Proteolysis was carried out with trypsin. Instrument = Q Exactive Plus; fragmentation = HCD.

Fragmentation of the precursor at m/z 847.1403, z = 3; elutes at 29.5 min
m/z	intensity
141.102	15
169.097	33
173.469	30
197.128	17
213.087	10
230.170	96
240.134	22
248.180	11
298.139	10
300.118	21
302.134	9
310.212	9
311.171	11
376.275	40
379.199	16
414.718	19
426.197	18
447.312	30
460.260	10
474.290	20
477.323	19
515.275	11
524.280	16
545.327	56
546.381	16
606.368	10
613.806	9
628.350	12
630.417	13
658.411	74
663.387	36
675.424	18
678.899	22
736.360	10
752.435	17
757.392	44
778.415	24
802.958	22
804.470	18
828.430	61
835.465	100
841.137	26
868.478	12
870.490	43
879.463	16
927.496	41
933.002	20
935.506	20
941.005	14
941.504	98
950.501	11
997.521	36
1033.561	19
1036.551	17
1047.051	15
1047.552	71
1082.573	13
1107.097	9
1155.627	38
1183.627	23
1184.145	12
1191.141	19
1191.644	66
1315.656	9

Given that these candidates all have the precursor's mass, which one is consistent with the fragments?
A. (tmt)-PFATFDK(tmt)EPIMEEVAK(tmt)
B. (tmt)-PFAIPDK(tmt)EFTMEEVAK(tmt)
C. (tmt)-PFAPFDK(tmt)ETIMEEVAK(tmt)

Choose B, (tmt)-PFAIPDK(tmt)EFTMEEVAK(tmt). Matched ions (b and y): 16 for A, 24 for B and 16 for C.

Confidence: 0.99
Labelled peaks: 213.087 is int PD; 230.170 is cleaved tag; 376.275 is y_1; 447.312 is y_2; 474.290 is b_2; 545.327 is b_3; 546.381 is y_3; 630.417 is a_4; 658.411 is b_4; 675.424 is y_4; 678.899 is b_8++; 752.435 is b_9++; 802.958 is b_10++; 804.470 is y_5; 835.465 is y_10++; 841.137 is precursor-H2O+++; 868.478 is b_11++; 870.490 is b_6; 933.002 is b_12++; 935.506 is y_6; 941.504 is y_12++; 997.521 is b_13++; 1033.561 is y_14++; 1036.551 is y_7; 1047.051 is b_14++; 1082.573 is b_15++; 1107.097 is y_15++; 1183.627 is y_8